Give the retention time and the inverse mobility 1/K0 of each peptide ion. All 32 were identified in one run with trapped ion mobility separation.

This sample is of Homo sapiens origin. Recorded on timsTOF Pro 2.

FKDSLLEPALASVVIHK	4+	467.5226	77.3	0.819
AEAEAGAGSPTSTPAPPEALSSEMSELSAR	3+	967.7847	78.6	1.063
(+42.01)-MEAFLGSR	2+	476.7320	81.4	0.841
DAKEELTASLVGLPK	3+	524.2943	72.6	0.870
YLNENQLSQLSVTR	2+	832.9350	64.2	1.096
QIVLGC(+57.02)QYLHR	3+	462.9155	55.2	0.810
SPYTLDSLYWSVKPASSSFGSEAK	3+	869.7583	81.3	0.997
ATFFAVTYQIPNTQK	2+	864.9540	78.1	1.124
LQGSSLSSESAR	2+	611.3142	32.3	0.941
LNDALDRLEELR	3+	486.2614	66.8	0.809
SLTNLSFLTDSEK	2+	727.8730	76.0	1.065
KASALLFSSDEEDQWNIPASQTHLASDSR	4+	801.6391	74.0	1.045
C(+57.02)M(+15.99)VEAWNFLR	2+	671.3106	75.4	0.963
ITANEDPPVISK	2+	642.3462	46.7	0.956
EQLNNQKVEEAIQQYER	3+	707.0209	61.0	0.915
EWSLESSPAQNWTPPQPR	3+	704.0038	75.3	0.940
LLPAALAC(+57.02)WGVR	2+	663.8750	83.4	1.018
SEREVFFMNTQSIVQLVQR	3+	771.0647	89.3	0.945
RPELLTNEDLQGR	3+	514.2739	47.8	0.822
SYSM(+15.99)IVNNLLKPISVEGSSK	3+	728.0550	82.5	0.910
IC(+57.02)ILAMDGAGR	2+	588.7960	64.3	0.918
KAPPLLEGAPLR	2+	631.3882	56.2	0.971
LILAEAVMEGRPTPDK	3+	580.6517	66.1	0.911
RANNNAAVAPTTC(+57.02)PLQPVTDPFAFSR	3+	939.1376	78.1	1.045
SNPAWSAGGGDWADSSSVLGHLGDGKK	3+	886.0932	71.6	1.105
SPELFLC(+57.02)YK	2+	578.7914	67.2	0.927
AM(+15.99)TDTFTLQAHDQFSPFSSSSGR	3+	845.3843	70.7	0.995
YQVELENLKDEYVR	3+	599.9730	65.5	0.895
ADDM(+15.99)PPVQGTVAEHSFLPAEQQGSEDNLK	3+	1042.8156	65.9	1.093
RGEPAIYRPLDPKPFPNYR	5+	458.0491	57.2	0.856
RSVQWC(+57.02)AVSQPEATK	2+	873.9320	42.8	1.136
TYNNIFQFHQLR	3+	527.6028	65.6	0.851